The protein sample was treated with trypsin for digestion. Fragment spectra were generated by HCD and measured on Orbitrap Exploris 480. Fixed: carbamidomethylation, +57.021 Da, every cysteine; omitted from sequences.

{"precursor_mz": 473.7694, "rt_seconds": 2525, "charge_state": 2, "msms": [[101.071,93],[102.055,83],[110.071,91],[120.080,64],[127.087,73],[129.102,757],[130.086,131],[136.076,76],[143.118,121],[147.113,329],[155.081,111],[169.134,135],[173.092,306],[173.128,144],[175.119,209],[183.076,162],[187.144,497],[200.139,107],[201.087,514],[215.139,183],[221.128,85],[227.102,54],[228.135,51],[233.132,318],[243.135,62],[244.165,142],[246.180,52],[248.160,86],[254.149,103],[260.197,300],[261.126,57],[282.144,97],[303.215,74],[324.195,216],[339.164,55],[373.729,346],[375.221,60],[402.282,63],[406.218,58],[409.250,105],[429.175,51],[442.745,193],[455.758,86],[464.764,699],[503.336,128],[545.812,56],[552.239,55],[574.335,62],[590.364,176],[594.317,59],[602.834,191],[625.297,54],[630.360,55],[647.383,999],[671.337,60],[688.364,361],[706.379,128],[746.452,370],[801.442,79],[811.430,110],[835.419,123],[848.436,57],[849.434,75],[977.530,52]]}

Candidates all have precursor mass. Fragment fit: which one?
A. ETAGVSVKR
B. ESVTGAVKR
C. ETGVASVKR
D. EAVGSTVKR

D, peptide EAVGSTVKR. Matches among the b and y ions: 4 for A, 4 for B, 4 for C and 10 for D.

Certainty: near certain
Ions assigned: 175.119 is y1 | 303.215 is y2 | 402.282 is y3 | 590.364 is y5 | 647.383 is y6 | 324.195 is y6++ | 746.452 is y7 | 373.729 is y7++ | 409.250 is y8++ | 201.087 is b2 | 630.360 is y6-NH3 | 183.076 is b2-H2O | 282.144 is b3-H2O | 339.164 is b4-H2O | 102.055 is a1 | 173.092 is a2 | 464.764 is parent-H2O++ | 228.135 is int. AVG